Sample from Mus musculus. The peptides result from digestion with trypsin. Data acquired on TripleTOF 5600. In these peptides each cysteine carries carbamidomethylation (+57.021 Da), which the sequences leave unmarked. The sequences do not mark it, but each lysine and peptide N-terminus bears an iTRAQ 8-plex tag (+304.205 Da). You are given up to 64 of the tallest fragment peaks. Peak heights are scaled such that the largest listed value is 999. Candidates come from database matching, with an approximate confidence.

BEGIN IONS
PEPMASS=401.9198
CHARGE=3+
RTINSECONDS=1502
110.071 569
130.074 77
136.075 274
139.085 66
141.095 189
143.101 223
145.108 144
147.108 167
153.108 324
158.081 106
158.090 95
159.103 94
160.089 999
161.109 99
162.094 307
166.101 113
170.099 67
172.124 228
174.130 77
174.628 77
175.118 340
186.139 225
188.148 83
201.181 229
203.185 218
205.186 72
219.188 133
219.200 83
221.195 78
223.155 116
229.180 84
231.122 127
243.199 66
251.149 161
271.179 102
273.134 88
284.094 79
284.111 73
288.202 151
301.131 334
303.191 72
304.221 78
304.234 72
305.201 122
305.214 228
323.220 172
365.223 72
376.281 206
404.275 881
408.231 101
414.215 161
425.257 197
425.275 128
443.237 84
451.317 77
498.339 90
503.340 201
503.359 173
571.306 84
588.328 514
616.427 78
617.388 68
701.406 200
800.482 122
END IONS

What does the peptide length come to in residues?
Its length is 7 residues.

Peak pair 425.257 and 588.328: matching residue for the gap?
The step is 163.071; tyrosine (Y) has residue mass 163.063 and matches it.

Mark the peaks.
175.12 (y1+ +R) | 288.20 (y2+ +L) | 425.26 (y3+ +H) | 588.33 (y4+ +Y) | 701.41 (y5+ +I) | 800.48 (y6+ +V) | 404.28 (b1+ +V) | 503.36 (b2+ +V) | 616.43 (b3+ +I) | 158.09 (y1-NH3+) | 271.18 (y2-NH3+) | 408.23 (y3-NH3+) | 571.31 (y4-NH3+) | 376.28 (a1+) | 414.22 (int IYH) | 110.07 (imm H) | 136.08 (imm Y) | 305.21 (whole tag)

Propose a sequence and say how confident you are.
VVIYHLR
Certainty: 99%

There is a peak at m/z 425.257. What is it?
The signal at m/z 425.257 corresponds to y3+, namely the last 3 residues (HLR), charge 1+.

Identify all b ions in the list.
b1, b2 and b3.

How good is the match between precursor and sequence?
-5.5 ppm, based on a calculated m/z of 401.9220.